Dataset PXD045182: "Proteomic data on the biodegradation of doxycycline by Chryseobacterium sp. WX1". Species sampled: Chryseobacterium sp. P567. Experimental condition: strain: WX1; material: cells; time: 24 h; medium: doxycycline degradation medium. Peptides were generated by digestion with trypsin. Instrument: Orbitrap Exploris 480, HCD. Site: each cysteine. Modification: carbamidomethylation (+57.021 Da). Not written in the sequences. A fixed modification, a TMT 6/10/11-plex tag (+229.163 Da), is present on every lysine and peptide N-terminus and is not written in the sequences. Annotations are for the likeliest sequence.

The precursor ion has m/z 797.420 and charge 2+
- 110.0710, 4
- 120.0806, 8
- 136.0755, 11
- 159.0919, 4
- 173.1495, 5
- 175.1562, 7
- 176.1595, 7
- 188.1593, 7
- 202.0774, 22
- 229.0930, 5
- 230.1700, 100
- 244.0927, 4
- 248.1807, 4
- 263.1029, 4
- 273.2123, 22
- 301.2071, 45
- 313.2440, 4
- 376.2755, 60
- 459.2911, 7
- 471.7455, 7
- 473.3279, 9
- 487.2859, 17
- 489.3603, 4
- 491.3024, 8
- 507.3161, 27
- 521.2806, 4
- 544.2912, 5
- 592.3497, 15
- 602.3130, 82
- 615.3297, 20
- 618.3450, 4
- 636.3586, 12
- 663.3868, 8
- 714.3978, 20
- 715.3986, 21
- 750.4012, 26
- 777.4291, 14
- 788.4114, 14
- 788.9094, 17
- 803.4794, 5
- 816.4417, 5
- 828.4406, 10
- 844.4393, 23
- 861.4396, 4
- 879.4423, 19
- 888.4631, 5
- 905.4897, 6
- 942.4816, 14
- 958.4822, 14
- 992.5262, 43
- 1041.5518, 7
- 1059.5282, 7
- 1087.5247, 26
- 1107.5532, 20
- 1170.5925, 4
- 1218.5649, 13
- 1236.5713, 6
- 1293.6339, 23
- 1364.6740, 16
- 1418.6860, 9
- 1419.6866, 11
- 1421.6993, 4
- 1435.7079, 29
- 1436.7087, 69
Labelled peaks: y(1) +K (376.2755); y(2) +M (507.3161); y(3) +E (636.3586); y(4) +N (750.4012); y(5) +E (879.4423); y(6) +L (992.5262); y(7) +D (1107.5532); y(8) +W (1293.6339); b(1) +A (301.2071); b(2) +W (487.2859); b(3) +D (602.3130); b(4) +L (715.3986); b(5) +E (844.4393); b(6) +N (958.4822); b(7) +E (1087.5247); b(8) +M (1218.5649); y(3)-18 (618.3450); y(5)-18 (861.4396); a(1) (273.2123); a(2) (459.2911); a(5) (816.4417); a(7) (1059.5282); precursor-18^2 (788.4114); precursor-17^2 (788.9094); internal EN (244.0927); imm W (159.0919); tag ion (230.1700)
Candidates:
* AWDLENEMK (0.99)
Calculated mass: 1592.8274 Da
Cleavages seen: 8 of 8
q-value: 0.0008
Neutral mass: 1592.825 Da
Order not shown by the fragments: none